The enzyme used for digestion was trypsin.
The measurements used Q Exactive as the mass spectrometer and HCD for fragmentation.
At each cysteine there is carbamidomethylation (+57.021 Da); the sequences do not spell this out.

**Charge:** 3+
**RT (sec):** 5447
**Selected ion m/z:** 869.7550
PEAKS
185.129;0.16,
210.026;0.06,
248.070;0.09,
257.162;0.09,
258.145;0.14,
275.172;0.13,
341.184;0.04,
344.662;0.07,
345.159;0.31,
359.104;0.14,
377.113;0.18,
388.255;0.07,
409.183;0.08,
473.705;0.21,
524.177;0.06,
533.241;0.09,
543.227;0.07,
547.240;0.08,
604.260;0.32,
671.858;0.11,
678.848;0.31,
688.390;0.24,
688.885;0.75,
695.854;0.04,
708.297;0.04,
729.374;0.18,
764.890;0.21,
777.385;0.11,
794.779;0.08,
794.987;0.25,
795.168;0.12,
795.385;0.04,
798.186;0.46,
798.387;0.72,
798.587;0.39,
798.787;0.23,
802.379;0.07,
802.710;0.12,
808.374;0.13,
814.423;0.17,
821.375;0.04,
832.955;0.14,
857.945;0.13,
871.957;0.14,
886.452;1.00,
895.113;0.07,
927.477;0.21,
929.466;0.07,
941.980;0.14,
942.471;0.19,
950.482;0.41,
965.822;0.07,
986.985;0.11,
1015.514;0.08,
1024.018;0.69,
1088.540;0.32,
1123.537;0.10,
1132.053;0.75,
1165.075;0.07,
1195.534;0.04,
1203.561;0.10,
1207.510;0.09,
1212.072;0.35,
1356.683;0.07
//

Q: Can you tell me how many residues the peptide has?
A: The peptide has 24 residues.

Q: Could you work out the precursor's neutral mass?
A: Computed: 2606.243 Da. Method: (m/z − 1.00728) × 3.

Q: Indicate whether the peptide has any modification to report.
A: The answer is no.

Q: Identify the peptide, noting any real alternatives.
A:
- ALCSEFQGSVATPRNAEENSAIQK (prob. 99%)

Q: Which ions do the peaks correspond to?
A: y2 (275.172); y3 (388.255); y12 (1356.683); y12²⁺ (678.848); y13²⁺ (729.374); y14²⁺ (764.890); y15²⁺ (814.423); y16²⁺ (857.945); y17²⁺ (886.452); y18²⁺ (950.482); y19²⁺ (1024.018); y20²⁺ (1088.540); y21²⁺ (1132.053); y22²⁺ (1212.072); b2 (185.129); b3 (345.159); b6 (708.297); y2-H2O (257.162); y2-NH3 (258.145); y18-NH3²⁺ (941.980); y19-NH3²⁺ (1015.514); y21-NH3²⁺ (1123.537); y22-NH3²⁺ (1203.561); b5-H2O (543.227); int. CS (248.070); int. CSE-H2O (359.104); int. CSE (377.113)

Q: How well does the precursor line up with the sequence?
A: The calculated m/z equals 869.7538; accordingly, the error equals +1.4 ppm.

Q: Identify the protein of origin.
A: Mannose-binding protein C (Mbl2, P41317), residues 149 to 172.

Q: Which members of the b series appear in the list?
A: b2, b3 and b6.